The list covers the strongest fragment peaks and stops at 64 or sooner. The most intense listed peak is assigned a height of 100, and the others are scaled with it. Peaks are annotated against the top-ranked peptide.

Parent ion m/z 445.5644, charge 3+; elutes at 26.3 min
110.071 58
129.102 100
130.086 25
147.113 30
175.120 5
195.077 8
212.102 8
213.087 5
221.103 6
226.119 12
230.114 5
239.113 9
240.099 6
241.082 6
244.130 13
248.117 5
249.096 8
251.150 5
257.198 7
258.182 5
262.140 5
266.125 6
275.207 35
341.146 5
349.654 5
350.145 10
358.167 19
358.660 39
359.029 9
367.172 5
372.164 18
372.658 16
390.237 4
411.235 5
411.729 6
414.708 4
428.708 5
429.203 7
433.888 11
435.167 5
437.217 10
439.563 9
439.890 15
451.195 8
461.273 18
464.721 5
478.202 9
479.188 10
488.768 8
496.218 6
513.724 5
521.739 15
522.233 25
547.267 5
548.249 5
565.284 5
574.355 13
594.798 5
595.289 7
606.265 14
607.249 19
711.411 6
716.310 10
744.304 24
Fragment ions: 147.113 y1 +K, 275.207 y2 +K, 390.237 y3 +D, 461.273 y4 +A, 574.355 y5 +L, 711.411 y6 +H, 488.768 y8 2+ +HQ, 496.218 b4, 594.798 b10 2+, 129.102 y1-H2O, 130.086 y1-NH3, 257.198 y2-H2O, 258.182 y2-NH3, 411.235 y7-H2O 2+, 411.729 y7-NH3 2+, 240.099 b2-H2O, 241.082 b2-NH3, 341.146 b3-H2O, 478.202 b4-H2O, 479.188 b4-NH3, 606.265 b5-H2O, 607.249 b5-NH3, 744.304 b6-NH3, 372.164 b6-H2O 2+, 372.658 b6-NH3 2+, 428.708 b7-H2O 2+, 429.203 b7-NH3 2+, 464.721 b8-NH3 2+, 521.739 b9-H2O 2+, 522.233 b9-NH3 2+, 230.114 a2, 439.563 precursor-H2O 3+, 439.890 precursor-NH3 3+, 221.103 internal-TH-H2O, 239.113 internal-TH, 244.130 internal-DK, 251.150 internal-HL, 266.125 internal-HQ, 367.172 internal-THQ, 437.217 internal-HLAD, 110.071 Imm-H
Sequences that fit:
#1 QETHQHLADKK (confidence 99%)
PTMs: none; Elemental formula: C56H91N19O19; Calculated mass: 1333.6739 Da; Cleavages seen: 8 of 10; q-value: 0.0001; Neutral mass: 1333.671 Da; Order not shown by the fragments: Q1-T3

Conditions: The sample was prepared from Mus musculus. The protein sample was treated with trypsin for digestion. Recorded with HCD fragmentation (instrument: Orbitrap Exploris 480).